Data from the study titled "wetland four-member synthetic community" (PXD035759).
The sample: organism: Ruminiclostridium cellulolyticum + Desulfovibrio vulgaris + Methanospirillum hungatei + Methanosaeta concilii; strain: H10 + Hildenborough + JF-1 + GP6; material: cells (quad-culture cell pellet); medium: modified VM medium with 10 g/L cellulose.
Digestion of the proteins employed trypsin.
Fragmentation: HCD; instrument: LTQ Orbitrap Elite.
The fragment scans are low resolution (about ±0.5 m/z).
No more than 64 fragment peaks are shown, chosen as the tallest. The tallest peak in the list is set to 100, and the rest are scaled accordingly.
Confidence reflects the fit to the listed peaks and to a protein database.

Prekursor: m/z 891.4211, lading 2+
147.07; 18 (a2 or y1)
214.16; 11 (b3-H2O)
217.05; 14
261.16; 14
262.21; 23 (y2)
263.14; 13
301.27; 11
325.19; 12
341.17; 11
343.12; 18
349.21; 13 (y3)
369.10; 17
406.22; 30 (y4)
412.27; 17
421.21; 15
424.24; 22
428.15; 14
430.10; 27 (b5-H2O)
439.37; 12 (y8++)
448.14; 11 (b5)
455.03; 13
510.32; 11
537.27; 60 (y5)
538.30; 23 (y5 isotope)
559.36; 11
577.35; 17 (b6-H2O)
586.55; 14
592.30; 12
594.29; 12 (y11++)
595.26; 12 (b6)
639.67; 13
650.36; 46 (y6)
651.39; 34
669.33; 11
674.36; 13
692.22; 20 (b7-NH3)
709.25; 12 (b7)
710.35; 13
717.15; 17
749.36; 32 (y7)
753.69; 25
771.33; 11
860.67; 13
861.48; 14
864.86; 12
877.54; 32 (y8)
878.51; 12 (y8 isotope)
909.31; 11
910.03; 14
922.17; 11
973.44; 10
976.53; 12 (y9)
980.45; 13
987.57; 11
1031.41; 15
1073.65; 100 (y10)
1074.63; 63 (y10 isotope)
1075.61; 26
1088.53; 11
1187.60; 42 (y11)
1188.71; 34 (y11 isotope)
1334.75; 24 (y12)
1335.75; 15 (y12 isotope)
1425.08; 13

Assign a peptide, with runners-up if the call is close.
SSGSEFNPVQVIMGSDK
Est. probability: 0.99
Runners-up: none in contention

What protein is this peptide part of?
S-layer domain protein (Ccel_3397, B8I1Q0, Ruminiclostridium cellulolyticum), residues 744 to 760.

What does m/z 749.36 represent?
The annotation at m/z 749.36 is y7, which stands for the last 7 residues (VIMGSDK), charge 1+.